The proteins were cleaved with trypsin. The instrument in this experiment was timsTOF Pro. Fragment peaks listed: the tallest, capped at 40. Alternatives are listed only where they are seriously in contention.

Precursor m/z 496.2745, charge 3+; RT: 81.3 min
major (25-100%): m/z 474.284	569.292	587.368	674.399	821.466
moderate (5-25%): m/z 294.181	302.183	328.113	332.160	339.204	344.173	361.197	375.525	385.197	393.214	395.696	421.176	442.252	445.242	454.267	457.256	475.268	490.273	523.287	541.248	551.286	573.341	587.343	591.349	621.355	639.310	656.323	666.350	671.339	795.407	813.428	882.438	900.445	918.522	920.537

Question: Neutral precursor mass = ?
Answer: 1485.802 Da, i.e. (m/z − 1.00728) × 3.

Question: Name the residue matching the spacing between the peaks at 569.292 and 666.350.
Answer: Between the peaks lies a gap of 97.058, matching proline (P), for which the residue mass is 97.053.

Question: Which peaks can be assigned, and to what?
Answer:
- 361.197: y2
- 474.284: y3
- 587.368: y4
- 294.181: y4²⁺
- 674.399: y5
- 821.466: y6
- 918.522: y7
- 328.113: b3
- 569.292: b5
- 666.350: b6
- 813.428: b7
- 900.445: b8
- 344.173: y2-NH3
- 457.256: y3-NH3
- 551.286: b5-H2O
- 795.407: b7-H2O
- 882.438: b8-H2O
- 490.273: precursor-H2O³⁺
- 332.160: int PFS
- 445.242: int LPFS
- 454.267: int PDKL

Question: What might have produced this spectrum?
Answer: DPDKLPFSIIWR
Posterior probability: 99%

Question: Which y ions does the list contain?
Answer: y2, y3, y4, y5, y6 and y7.

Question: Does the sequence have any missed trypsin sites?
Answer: Count: 1. Location: after K4.

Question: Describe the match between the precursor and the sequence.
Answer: Calc. m/z 496.2733, error +2.5 ppm.

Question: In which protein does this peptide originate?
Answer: Signal recognition particle subunit SRP68 (JYZ213_LOCUS27100, A0A814WF30, Adineta steineri), residues 291 to 302; the same sequence is also encoded elsewhere (other genes: 9).